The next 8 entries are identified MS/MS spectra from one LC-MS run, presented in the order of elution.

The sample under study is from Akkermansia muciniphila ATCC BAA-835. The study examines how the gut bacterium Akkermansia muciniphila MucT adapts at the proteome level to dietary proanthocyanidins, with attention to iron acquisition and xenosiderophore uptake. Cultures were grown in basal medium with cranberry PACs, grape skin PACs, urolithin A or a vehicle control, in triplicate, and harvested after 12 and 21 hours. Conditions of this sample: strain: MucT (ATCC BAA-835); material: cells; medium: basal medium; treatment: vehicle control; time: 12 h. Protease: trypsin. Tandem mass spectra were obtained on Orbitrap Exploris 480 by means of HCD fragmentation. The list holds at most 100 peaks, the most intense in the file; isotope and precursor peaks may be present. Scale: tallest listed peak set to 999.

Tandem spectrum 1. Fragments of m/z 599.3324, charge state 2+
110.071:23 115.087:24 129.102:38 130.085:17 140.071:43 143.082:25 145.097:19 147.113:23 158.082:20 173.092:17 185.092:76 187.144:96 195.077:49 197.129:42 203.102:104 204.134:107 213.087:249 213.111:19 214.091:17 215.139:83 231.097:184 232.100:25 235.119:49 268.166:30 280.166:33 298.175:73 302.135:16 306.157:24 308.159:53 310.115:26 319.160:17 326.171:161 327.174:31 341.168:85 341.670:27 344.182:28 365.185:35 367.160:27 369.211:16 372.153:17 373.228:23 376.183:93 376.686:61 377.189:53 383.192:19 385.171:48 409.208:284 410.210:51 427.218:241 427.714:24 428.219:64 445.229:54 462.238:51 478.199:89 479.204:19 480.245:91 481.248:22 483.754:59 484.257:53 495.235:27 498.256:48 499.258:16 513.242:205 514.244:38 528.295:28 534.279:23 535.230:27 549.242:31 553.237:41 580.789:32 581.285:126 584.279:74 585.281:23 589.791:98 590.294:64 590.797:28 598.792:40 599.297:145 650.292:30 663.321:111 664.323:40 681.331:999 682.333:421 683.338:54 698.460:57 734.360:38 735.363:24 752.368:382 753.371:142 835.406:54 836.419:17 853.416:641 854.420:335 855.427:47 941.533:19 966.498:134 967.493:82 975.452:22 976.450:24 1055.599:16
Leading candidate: AANDQPNLVKK, high, 90%
What each peak is:
115.087	a2
129.102	y1-H2O
130.085	y1-NH3
143.082	b2
147.113	y1
372.153	b4
528.295	y9 2+
698.460	y6
941.533	y8
1055.599	y9
Probable co-eluting peptide: ETITAPAHGDGK, charge 2, m/z 598.80; its peaks: y2 204.134, b2 231.097, y3 319.160, b3 344.182, y4 376.183, b4 445.229, y5 513.242, y6 584.279, y7 681.331, y8 752.368, y9 853.416, y10 966.498

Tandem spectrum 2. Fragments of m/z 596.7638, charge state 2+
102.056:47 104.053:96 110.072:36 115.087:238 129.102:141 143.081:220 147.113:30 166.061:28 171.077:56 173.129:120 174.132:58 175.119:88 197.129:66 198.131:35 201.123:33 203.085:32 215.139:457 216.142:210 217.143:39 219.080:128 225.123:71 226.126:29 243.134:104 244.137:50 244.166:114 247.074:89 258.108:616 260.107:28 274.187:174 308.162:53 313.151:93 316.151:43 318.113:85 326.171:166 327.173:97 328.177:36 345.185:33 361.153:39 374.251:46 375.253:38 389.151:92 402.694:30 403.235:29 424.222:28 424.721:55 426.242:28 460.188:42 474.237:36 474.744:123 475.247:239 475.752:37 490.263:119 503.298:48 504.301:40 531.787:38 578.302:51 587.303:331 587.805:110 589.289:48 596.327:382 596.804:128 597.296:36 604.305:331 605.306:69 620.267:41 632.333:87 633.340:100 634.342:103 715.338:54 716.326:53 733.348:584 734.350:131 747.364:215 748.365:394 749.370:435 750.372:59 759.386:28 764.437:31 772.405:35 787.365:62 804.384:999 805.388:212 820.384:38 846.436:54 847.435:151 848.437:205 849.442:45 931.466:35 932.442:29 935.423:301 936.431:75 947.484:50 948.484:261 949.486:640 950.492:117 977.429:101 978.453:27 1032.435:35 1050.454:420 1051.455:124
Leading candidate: AADMAENSEVR, high, 90%
What each peak is:
102.056	Imm-E
104.053	Imm-M
115.087	a2
143.081	b2
175.119	y1
203.085	int MA
219.080	int DM-CO
247.074	int DM
258.108	b3
274.187	y2
316.151	int SEV
318.113	int ADM
361.153	a4
389.151	b4
402.694	y7 2+
403.235	y3
460.188	b5
490.263	y4
604.305	y5
605.306	y5 iso1
715.338	y6-H2O
716.326	y6-NH3
733.348	y6
734.350	y6 iso1
787.365	y7-NH3
804.384	y7
805.388	y7 iso1
935.423	y8
936.431	y8 iso1
1032.435	y9-H2O
1050.454	y9
1051.455	y9 iso1
Probable co-eluting peptide: EITVDEEARK, charge 2, m/z 595.31; its peaks: y1 147.113, b2 243.134, y3 374.251, y5 632.333, y6 747.364, y7 846.436, y8 947.484

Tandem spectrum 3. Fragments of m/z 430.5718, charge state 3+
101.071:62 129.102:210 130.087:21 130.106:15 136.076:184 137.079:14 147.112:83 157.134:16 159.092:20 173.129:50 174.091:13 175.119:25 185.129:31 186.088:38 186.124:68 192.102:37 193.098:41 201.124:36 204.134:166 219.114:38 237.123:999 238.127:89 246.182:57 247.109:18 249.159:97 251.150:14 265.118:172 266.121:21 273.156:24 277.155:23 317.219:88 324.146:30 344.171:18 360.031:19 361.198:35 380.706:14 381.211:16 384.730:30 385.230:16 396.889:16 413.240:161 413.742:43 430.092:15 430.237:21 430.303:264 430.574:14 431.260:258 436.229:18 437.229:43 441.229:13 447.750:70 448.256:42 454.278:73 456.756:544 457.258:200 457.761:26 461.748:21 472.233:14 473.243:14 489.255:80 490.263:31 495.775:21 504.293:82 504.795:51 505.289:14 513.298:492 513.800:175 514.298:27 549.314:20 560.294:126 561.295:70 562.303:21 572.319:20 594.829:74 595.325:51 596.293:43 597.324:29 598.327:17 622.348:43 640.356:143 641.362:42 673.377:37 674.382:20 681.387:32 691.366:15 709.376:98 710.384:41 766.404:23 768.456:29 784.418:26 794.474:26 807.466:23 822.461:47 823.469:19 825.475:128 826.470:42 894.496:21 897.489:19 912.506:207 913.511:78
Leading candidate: TYLSGKWHLGK, very high, 99%
What each peak is:
129.102	y1-H2O
130.087	y1-NH3
130.106	y1-H2O iso1
136.076	Imm-Y
137.079	Imm-Y iso1
147.112	y1
159.092	Imm-W
173.129	int LS-CO
186.124	y2-H2O
201.124	int LS
204.134	y2
237.123	a2
238.127	a2 iso1
247.109	b2-H2O
249.159	int YL-CO
251.150	int HL
265.118	b2
266.121	b2 iso1
273.156	int SGK
277.155	int YL
317.219	y3
324.146	int WH
384.730	y6 2+
385.230	y6 2+ iso1
396.889	y10 3+
413.240	y7 2+
413.742	y7 2+ iso1
430.574	parent 3+
437.229	int WHL
447.750	y8-H2O 2+
448.256	y8-H2O 2+ iso1
454.278	y4
456.756	y8 2+
457.258	y8 2+ iso1
457.761	y8 2+ iso2
504.293	y9-H2O 2+
504.795	y9-H2O 2+ iso1
513.298	y9 2+
513.800	y9 2+ iso1
594.829	y10 2+
595.325	y10 2+ iso1
640.356	y5
641.362	y5 iso1
768.456	y6
825.475	y7
894.496	y8-H2O
912.506	y8
913.511	y8 iso1
Probable co-eluting peptide: SKIQGTLAQWR, charge 3, m/z 429.91; its peaks: y1 175.119, y2 361.198, y3 489.255, b5 514.298, y4 560.294, y5 673.377

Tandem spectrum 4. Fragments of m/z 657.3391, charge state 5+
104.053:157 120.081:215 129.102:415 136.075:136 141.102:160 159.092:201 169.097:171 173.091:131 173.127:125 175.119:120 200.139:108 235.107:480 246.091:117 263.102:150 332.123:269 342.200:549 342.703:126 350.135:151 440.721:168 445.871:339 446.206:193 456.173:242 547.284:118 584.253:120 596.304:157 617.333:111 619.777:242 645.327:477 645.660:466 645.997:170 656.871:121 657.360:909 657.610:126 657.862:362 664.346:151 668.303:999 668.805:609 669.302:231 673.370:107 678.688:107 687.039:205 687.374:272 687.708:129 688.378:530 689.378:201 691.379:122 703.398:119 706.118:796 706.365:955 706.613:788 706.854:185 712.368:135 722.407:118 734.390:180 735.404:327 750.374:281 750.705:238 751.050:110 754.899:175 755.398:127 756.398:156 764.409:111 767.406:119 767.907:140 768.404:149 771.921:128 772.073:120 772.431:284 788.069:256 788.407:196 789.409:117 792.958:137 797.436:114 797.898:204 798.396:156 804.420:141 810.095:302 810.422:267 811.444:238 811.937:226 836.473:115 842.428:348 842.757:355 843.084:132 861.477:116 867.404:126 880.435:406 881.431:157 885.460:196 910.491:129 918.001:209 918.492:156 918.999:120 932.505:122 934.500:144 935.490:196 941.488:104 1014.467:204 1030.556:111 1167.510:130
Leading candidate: AFRELAPFGKDIYLVNLPAGDDPDSFMKR, very high, 99%
What each peak is:
104.053	Imm-M
120.081	Imm-F
136.075	Imm-Y
175.119	y1
332.123	int DSF-H2O
350.135	int DSF
440.721	y7 2+
445.871	y12 3+
446.206	y12 3+ iso1
456.173	int PAGDD
584.253	y10 2+
617.333	b5
619.777	y11 2+
668.303	y12 2+
668.805	y12 2+ iso1
669.302	y12 2+ iso2
673.370	b12 2+
688.378	b6
689.378	b6 iso1
754.899	b13 2+
755.398	b13 2+ iso1
768.404	b7-NH3
811.444	b14 2+
880.435	y7
881.431	y7 iso1
918.001	b16 2+
932.505	b8
1167.510	y10

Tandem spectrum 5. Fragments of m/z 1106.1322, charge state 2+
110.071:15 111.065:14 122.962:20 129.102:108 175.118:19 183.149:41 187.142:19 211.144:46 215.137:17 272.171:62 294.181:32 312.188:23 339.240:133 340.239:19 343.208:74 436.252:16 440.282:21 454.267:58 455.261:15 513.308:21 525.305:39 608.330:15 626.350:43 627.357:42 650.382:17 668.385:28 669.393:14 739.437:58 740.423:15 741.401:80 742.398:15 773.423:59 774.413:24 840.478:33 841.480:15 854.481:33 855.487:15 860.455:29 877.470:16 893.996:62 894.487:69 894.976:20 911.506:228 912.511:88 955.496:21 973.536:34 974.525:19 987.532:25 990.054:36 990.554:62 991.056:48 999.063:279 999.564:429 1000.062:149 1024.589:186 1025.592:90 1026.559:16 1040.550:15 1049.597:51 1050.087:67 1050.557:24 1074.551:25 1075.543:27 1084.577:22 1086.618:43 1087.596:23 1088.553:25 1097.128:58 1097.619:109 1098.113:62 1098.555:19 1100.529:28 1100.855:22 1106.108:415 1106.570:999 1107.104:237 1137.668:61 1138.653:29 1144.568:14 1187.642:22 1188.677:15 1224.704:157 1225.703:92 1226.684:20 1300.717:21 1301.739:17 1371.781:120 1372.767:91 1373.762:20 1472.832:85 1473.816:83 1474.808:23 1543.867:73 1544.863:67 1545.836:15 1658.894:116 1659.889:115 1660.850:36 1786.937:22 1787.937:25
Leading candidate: ITPLKDATFSILGLNNGIAPR, very high, 99%
What each peak is:
175.118	y1
183.149	int PL-CO
187.142	a2
211.144	int PL
215.137	b2
272.171	y2
294.181	b3-H2O
312.188	b3
339.240	int PLK
343.208	y3
454.267	int PLKD
513.308	y5
525.305	int PLKDA
626.350	int PLKDAT
650.382	b6-H2O
668.385	b6
669.393	b6 iso1
739.437	b7
741.401	y7
742.398	y7 iso1
840.478	b8
841.480	b8 iso1
854.481	y8
855.487	y8 iso1
893.996	y17 2+
911.506	y9
912.511	y9 iso1
987.532	b9
990.054	y19-H2O 2+
990.554	y19-NH3 2+
991.056	y19-NH3 2+ iso1
999.063	y19 2+
999.564	y19 2+ iso1
1000.062	y19 2+ iso2
1024.589	y10
1025.592	y10 iso1
1049.597	y20 2+
1097.128	parent-H2O 2+
1097.619	parent-NH3 2+
1098.113	parent-NH3 2+ iso1
1137.668	y11
1187.642	b11
1224.704	y12
1225.703	y12 iso1
1371.781	y13
1472.832	y14
1543.867	y15
1544.863	y15 iso1
1658.894	y16
1659.889	y16 iso1

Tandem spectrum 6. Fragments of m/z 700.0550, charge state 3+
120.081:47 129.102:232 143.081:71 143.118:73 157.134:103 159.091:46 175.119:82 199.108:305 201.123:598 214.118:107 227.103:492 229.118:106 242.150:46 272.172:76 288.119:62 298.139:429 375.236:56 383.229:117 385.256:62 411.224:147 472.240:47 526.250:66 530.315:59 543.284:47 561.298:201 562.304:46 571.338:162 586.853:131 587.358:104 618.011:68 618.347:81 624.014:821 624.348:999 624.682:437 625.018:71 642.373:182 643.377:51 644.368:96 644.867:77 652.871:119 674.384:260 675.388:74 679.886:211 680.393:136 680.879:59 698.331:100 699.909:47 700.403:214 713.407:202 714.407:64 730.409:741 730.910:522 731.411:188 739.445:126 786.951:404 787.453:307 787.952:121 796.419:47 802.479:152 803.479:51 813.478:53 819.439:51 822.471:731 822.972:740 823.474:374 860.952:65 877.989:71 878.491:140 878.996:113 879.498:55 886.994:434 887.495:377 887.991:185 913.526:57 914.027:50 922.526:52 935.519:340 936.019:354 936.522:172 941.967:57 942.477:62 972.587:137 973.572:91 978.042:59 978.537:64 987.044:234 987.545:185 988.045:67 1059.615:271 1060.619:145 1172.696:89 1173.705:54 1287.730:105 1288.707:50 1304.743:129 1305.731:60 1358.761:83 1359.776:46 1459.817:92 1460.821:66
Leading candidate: DLPEAITADISGLKLGESLR, very high, 99%
What each peak is:
175.119	y1
199.108	int PE-CO
201.123	a2
227.103	int PE
229.118	b2
288.119	int TAD
298.139	int PEA
375.236	y3
411.224	int LPEA
526.250	b5
530.315	y10 2+
543.284	y5-H2O
561.298	y5
562.304	y5 iso1
586.853	y11 2+
587.358	y11 2+ iso1
624.014	y18 3+
624.348	y18 3+ iso1
624.682	y18 3+ iso2
625.018	y18 3+ iso3
644.368	y12 2+
644.867	y12 2+ iso1
674.384	y6
675.388	y6 iso1
679.886	y13 2+
680.393	y13 2+ iso1
730.409	y14 2+
730.910	y14 2+ iso1
731.411	y14 2+ iso2
786.951	y15 2+
787.453	y15 2+ iso1
787.952	y15 2+ iso2
802.479	y7
803.479	y7 iso1
822.471	y16 2+
822.972	y16 2+ iso1
823.474	y16 2+ iso2
877.989	y17-H2O 2+
878.491	y17-H2O 2+ iso1
878.996	y17-H2O 2+ iso2
879.498	y17-H2O 2+ iso3
886.994	y17 2+
887.495	y17 2+ iso1
887.991	y17 2+ iso2
935.519	y18 2+
936.019	y18 2+ iso1
936.522	y18 2+ iso2
972.587	y9
1059.615	y10
1060.619	y10 iso1
1172.696	y11
1173.705	y11 iso1
1287.730	y12
1358.761	y13
1359.776	y13 iso1
1459.817	y14
1460.821	y14 iso1
Probable co-eluting peptide: LREGLGIPVGIIHSSLGGSEIAAWLPR, charge 4, m/z 700.40; its peaks: y2 272.172, y3 385.256, y4 571.338, y5 642.373, y6 713.407, b7 739.445

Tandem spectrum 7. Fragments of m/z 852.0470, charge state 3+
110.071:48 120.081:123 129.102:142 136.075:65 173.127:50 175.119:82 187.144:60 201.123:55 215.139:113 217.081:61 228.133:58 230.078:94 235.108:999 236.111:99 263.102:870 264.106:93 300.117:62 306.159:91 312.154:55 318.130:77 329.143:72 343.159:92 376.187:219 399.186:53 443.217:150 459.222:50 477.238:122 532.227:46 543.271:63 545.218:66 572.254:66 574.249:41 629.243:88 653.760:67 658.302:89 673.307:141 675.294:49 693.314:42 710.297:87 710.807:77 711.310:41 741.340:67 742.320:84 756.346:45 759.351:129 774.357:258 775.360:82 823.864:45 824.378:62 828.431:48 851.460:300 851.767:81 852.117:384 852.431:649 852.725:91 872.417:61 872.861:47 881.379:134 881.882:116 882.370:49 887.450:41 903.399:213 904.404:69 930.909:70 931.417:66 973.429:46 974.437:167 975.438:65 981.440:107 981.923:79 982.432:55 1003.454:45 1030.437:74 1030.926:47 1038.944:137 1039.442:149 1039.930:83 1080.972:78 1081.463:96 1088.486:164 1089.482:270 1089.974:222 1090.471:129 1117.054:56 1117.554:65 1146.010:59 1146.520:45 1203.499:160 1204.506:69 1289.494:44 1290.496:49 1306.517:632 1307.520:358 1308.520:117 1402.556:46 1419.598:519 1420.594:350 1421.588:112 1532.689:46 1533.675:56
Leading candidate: DFLTDTVDNIICDDAETTEHMR, high, 90%
What each peak is:
110.071	Imm-H
120.081	Imm-F
173.127	int TV-CO
175.119	y1
187.144	int LT-CO
201.123	int TV
215.139	int LT
217.081	int TD
228.133	int NI
230.078	int DN
235.108	a2
236.111	a2 iso1
263.102	b2
264.106	b2 iso1
300.117	int TDT-H2O
306.159	y2
318.130	int TDT
329.143	int VDN
343.159	int DNI
376.187	b3
443.217	y3
459.222	b4-H2O
477.238	b4
572.254	y4
574.249	b5-H2O
673.307	y5
675.294	b6-H2O
693.314	b6
756.346	y6-H2O
774.357	y6
775.360	y6 iso1
872.861	y15-H2O 2+
903.399	y7
904.404	y7 iso1
973.429	y17-NH3 2+
974.437	y8
975.438	y8 iso1
981.923	y17 2+
982.432	y17 2+ iso1
1030.437	y18-H2O 2+
1030.926	y18-NH3 2+
1080.972	y19-H2O 2+
1289.494	y11-H2O
1290.496	y11-H2O iso1
1402.556	y12-H2O
1533.675	y13

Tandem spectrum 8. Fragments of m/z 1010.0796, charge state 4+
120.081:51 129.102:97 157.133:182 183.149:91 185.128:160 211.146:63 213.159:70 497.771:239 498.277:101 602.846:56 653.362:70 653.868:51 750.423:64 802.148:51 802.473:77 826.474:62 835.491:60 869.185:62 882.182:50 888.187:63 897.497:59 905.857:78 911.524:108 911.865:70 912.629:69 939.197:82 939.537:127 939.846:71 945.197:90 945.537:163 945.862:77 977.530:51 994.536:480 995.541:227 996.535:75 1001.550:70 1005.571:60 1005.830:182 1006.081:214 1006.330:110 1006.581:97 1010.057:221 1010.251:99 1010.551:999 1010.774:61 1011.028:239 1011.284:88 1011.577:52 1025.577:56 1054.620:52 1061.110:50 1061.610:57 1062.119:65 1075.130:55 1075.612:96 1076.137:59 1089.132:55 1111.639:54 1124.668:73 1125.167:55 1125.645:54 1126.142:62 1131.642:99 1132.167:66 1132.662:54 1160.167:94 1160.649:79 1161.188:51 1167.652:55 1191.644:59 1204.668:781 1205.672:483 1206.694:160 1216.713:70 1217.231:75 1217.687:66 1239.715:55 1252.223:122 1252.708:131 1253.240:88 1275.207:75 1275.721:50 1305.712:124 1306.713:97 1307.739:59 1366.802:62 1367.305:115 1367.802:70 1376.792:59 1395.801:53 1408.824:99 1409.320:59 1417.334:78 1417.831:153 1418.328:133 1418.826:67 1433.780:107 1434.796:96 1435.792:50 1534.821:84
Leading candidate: ALAGEVAELIRTRAAEGKNVVLGLATGATPLPFYAELVR, high, 90%
What each peak is:
120.081	Imm-F
157.133	a2
183.149	int PL-CO
185.128	b2
211.146	int PL
213.159	int VL
497.771	y8 2+
498.277	y8 2+ iso1
602.846	y10 2+
653.362	y11 2+
653.868	y11 2+ iso1
750.423	y6
826.474	b16 2+
897.497	y7
911.524	b28 3+
911.865	b28 3+ iso1
945.197	b29 3+
945.537	b29 3+ iso1
977.530	y8-NH3
994.536	y8
995.541	y8 iso1
1005.571	parent-H2O 4+
1005.830	parent-NH3 4+
1006.081	parent-NH3 4+ iso1
1006.330	parent-NH3 4+ iso2
1006.581	parent-NH3 4+ iso3
1025.577	b20 2+
1075.130	b21 2+
1131.642	b22 2+
1160.167	b23 2+
1204.668	y10
1205.672	y10 iso1
1206.694	b12-H2O
1216.713	b24 2+
1217.687	b36 3+
1252.223	b25 2+
1305.712	y11
1306.713	y11 iso1
1366.802	b28 2+
1367.305	b28 2+ iso1
1367.802	b28 2+ iso2
1433.780	y13
1534.821	y14